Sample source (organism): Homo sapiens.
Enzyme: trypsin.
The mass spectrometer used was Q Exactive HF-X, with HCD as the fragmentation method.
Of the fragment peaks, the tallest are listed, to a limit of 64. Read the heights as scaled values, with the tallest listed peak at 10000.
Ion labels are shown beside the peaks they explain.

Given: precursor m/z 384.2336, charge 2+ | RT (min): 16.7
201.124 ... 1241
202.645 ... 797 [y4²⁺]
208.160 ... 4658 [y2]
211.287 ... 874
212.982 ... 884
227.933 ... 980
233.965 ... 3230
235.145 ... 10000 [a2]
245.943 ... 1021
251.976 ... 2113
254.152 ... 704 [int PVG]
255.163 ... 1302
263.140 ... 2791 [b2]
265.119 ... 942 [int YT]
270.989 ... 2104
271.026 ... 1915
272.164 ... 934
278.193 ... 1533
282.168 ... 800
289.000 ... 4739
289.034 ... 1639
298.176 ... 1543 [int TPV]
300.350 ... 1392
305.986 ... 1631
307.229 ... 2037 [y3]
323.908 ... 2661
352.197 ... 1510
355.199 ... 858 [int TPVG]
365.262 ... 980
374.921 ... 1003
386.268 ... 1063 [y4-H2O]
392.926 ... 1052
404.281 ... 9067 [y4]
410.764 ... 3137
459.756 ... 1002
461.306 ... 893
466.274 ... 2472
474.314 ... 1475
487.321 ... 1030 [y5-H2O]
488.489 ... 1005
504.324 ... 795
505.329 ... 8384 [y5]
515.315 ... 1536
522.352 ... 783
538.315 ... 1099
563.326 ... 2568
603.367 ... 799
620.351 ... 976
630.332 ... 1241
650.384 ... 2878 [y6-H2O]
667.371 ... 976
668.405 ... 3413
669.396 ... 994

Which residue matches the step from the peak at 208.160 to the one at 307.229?
The peaks are 99.069 apart, matching valine (V) with residue mass 99.068.

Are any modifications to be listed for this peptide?
Yes, this peptide has a SILAC label on K7.

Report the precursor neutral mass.
766.453 Da, i.e. (m/z − 1.00728) × 2.

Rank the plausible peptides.
1. VYTPVGK(+4) [99%]

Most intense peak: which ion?
m/z 235.145 is identified as a2, representing the first 2 residues (VY), charge 1+, minus CO.

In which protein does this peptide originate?
Puromycin-sensitive aminopeptidase-like protein (NPEPPSL1, A6NEC2), residues 268 to 274 (not unique: other genes encoding it, 1).

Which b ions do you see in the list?
b2.

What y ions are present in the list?
y2, y3, y4 and y5.